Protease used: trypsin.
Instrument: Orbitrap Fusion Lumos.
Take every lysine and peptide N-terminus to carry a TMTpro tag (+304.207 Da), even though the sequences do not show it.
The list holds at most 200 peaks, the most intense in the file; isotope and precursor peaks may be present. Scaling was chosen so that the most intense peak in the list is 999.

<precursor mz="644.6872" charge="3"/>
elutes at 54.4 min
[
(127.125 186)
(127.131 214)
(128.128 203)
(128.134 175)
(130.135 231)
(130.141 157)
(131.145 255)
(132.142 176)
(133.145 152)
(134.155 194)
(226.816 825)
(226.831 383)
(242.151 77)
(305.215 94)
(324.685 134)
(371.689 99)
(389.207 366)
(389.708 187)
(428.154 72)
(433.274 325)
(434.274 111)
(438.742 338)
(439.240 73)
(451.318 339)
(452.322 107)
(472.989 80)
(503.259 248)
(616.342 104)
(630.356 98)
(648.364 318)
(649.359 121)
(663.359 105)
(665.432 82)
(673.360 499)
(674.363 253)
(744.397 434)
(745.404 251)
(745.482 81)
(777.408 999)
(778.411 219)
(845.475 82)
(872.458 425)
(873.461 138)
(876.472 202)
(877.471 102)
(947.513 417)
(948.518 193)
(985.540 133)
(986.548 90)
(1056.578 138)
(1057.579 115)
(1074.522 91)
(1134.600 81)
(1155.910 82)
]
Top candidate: QSQEVALQAGLAQER, secure
Modified residues: only the fixed ones
Elemental formula: C75[13C]7H139N23[15N]2O28
Theoretical neutral mass: 1931.0397 Da
Intensity explained: 68%
Bond coverage: 10 of 14
Observed mass: 1931.040 Da
Residues the ladder does not order: S2-Q3, A12-R15
Assignments: 127.125 -> tag reporter, 127.131 -> tag reporter, 128.128 -> tag reporter, 128.134 -> tag reporter, 130.135 -> tag reporter, 130.141 -> tag reporter, 131.145 -> tag reporter, 132.142 -> tag reporter, 133.145 -> tag reporter, 134.155 -> tag reporter, 242.151 -> internal LQ, 305.215 -> cleaved tag, 433.274 -> b1, 434.274 -> b1 13C, 503.259 -> y4, 616.342 -> y5, 630.356 -> b3-H2O, 648.364 -> b3, 673.360 -> y6, 674.363 -> y6 13C, 744.397 -> y7, 745.404 -> y7 13C, 777.408 -> b4, 778.411 -> b4 13C, 872.458 -> y8, 873.461 -> y8 13C, 876.472 -> b5, 877.471 -> b5 13C, 947.513 -> b6, 948.518 -> b6 13C, 985.540 -> y9, 986.548 -> y9 13C, 1056.578 -> y10, 1057.579 -> y10 13C